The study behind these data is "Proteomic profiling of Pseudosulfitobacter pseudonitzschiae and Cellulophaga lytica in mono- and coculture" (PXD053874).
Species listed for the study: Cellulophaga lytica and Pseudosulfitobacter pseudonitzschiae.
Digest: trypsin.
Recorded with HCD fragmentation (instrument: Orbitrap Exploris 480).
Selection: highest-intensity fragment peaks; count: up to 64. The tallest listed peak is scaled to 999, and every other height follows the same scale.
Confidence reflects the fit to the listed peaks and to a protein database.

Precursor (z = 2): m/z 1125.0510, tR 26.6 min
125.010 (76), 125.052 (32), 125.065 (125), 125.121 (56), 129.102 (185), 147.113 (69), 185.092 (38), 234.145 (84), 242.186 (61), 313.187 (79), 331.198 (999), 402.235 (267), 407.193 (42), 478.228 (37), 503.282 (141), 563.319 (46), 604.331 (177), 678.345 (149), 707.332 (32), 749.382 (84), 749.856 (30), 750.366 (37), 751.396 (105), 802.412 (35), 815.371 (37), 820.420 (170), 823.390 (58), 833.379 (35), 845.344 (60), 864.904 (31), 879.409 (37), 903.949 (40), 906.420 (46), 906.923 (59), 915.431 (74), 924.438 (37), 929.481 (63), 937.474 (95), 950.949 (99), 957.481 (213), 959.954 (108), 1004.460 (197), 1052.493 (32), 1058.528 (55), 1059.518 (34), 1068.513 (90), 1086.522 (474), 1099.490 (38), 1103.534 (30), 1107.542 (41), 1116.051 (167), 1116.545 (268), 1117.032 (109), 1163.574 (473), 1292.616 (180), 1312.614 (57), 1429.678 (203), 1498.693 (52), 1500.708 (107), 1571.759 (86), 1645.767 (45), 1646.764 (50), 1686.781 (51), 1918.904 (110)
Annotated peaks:
* 331.198 = y3
* 1086.522 = b10
* 1163.574 = y10
* 1116.545 = parent-NH3++
* 402.235 = y4
* 957.481 = b9
* 1429.678 = y12
* 1004.460 = y18++
* 129.102 = y1-H2O
* 1292.616 = y11
* 604.331 = y6
* 820.420 = b8
* 1116.051 = parent-H2O++
* 678.345 = b6
* 503.282 = y5
* 1918.904 = b17
* 959.954 = b17++
* 1500.708 = y13
* 751.396 = y7
* 950.949 = b17-H2O++
* 937.474 = y8
* 1068.513 = y19++
* 1571.759 = y14
* 234.145 = y2
* 749.382 = b7
* 313.187 = y3-H2O
* 915.431 = b16-H2O++
* 147.113 = y1
* 929.481 = a9
* 242.186 = b2
* 823.390 = b14++
* 1312.614 = b12
* 1058.528 = a10
* 1498.693 = b13
* 1686.781 = y15
* 1646.764 = b14 isotope
* 563.319 = b5
* 1645.767 = b14
* 185.092 = int. PS
* 879.409 = y16++
* 924.438 = b16++
* 802.412 = b8-H2O
* 864.904 = b15-H2O++
* 749.856 = b13++
Proposed sequence: IKSYADAAHEPEWFTTAPSK - almost certain, 99%
PTMs: none | Formula: C103H149N25O32 | Calculated mass: 2248.0800 Da | Explained intensity: 86% | Bonds covered: 17 of 19 | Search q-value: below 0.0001 | Species: Cellulophaga lytica | Precursor neutral mass: 2248.087 Da | Residues the ladder does not order: S3-Y4, P11-E12